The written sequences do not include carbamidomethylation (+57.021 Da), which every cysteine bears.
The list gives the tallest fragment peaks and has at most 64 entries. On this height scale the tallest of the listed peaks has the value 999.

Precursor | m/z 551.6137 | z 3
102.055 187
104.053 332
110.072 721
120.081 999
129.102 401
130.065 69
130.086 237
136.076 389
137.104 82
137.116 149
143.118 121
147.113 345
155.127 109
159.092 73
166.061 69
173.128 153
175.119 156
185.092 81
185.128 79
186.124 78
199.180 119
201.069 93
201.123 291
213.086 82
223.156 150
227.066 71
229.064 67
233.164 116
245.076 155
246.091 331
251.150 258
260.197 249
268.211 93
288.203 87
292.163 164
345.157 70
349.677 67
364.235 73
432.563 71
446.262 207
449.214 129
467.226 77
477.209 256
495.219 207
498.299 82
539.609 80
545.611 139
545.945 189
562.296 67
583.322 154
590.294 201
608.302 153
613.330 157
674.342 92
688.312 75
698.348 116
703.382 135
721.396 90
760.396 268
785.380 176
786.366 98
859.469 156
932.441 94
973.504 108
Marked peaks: 147.113 y1 | 260.197 y2 | 446.262 y4 | 583.322 y5 | 292.163 y5++ | 698.348 y6 | 349.677 y6++ | 785.380 y7 | 932.441 y8 | 432.563 y11+++ | 245.076 b2 | 495.219 b4 | 608.302 b5 | 721.396 b6 | 129.102 y1-H2O | 130.086 y1-NH3 | 227.066 b2-H2O | 477.209 b4-H2O | 590.294 b5-H2O | 703.382 b6-H2O | 688.312 b12-H2O++ | 102.055 a1 | 467.226 a4 | 545.611 prec-H2O+++ | 545.945 prec-NH3+++ | 223.156 int LH-CO | 251.150 int LH | 364.235 int LHI | 110.072 H immonium | 120.081 F immonium
Shortlist:
1. EDLHILFSN[+0.9840]HGEIK (prob. 99%)
Formula: C74H113N19O24
Monoisotopic mass: 1651.8206 Da
Error: -0.8 ppm
Explained intensity: 59%
Protein match: Lupus La protein (SSB, P05455)
Residues: 247-260
Protein's organism: Homo sapiens
Measured neutral mass: 1651.819 Da
Stretches of unproven order: E1-D2, G11-E12

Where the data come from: The sample was prepared from Homo sapiens. The sample: material: prostate tissue, formalin-fixed paraffin-embedded; method: Super-SILAC spike-in standard, SAX fractionation, Q Exactive; extract: whole cell protein extract, FASP digest. Proteins were cut into peptides with trypsin. Dissociation method: HCD.